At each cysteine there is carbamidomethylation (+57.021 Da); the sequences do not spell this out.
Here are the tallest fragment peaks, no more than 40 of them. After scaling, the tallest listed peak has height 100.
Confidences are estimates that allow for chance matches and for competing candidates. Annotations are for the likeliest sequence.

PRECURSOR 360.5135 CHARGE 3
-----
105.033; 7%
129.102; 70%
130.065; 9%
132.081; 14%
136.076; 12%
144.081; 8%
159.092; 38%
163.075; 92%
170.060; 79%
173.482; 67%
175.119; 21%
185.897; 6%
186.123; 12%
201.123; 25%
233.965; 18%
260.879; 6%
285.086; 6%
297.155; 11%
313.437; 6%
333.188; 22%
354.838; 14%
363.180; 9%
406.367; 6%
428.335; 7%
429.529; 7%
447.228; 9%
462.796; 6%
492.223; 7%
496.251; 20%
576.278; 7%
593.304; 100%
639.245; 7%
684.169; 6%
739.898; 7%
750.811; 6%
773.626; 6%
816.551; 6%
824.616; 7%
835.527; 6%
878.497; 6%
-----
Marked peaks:
ion	m/z
y1	175.119
y3	333.188
y4	496.251
y5	593.304
y5++	297.155
y8++	447.228
y5-NH3	576.278
precursor-NH3+++	354.838
imm(Y)	136.076
imm(W)	159.092
Interpretation: WDGKPYSAR
Probability correct: 99%
Mods: none
Calculated mass: 1078.5196 Da
Error: -0.9 ppm
Intensity explained: 33%
Cleavages seen: 5 of 8
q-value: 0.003
Source protein: fructose-bisphosphatase (CHLRE_12g510650v5, A8IKQ0)
Protein's organism: Chlamydomonas reinhardtii
Precursor neutral mass: 1078.519 Da
Residues whose order the peaks leave open: D2-K4, S7-A8

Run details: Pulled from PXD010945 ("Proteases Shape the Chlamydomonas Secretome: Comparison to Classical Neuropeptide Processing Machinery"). Sample species: Chlamydomonas reinhardtii. Sample details: material: soluble secretome of mating gametes; extract: SDS-PAGE gel slice, tryptic digest. Digest: trypsin. Spectra were recorded on Orbitrap Fusion using HCD fragmentation.